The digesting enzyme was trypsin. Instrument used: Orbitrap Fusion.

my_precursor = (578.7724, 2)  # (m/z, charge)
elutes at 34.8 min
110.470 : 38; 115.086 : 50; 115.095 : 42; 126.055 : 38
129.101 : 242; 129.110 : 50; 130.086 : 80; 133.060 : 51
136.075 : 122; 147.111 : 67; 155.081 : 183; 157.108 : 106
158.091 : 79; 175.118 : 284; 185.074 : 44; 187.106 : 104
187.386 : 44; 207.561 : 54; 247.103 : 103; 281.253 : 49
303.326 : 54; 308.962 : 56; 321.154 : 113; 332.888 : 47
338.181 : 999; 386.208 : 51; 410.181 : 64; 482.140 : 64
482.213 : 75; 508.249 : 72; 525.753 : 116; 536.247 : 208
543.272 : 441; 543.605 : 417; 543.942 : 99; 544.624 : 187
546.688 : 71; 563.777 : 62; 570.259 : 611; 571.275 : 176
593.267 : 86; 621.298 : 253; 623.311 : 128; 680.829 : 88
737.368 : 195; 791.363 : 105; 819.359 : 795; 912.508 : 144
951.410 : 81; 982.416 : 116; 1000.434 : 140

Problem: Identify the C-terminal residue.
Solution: Arginine (R)

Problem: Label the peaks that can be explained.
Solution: y1+ +R (175.118), y2+ +Y (338.181), y5+ +GPE (621.298), y8+ +YSE (1000.434), b4+ (536.247), b5+ +G (593.267), b7+ +PE (819.359), b7++ (410.181), b8+ +Y (982.416), y1-H2O+ (157.108), y1-NH3+ (158.091), y2-NH3+ (321.154), a4+ (508.249), a7+ (791.363), prec-NH3++ (570.259), int. GP (155.081), Imm-Y (136.075)

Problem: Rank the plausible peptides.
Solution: RYSEGPEYR [near certain]

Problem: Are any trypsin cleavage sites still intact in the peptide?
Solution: 1 (after R1).

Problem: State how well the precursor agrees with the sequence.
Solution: The computed m/z is 578.7727; the error is therefore -0.6 ppm.

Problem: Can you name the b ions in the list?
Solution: b4, b5, b7 and b8.